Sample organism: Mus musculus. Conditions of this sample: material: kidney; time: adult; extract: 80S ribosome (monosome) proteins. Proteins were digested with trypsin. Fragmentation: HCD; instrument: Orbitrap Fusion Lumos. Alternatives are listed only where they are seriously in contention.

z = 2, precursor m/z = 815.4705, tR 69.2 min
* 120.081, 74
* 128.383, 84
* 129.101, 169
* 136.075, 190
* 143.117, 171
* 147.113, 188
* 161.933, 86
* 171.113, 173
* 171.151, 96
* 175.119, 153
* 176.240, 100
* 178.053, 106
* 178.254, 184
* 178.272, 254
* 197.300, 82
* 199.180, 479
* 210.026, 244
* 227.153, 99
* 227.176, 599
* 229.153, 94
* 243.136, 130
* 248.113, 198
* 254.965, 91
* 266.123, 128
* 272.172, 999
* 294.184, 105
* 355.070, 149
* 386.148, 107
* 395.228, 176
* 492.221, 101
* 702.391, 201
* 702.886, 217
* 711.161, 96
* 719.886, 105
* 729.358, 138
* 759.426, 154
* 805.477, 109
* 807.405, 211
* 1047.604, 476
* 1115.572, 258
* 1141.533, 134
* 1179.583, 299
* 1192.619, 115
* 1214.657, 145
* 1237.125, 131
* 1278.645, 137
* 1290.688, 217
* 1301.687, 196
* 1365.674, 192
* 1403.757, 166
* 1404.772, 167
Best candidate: ILIENPKQWLTFK
Est. probability: 99%
Lower-ranked matches: none
PTMs: none | Elemental formula: C79H124N18O19 | Calculated mass: 1628.9290 Da | Precursor mass error: -1.6 ppm | Explained intensity: 31% | From protein: N-acetyltaurine hydrolase (Pter, Q60866)
Labelled peaks:
147.113  y1
294.184  y2
395.228  y3
1047.604  y8
1290.688  y10
1403.757  y11
702.391  y11++
227.176  b2
129.101  y1-H2O
199.180  a2
120.081  immonium F
1404.772  y11 13C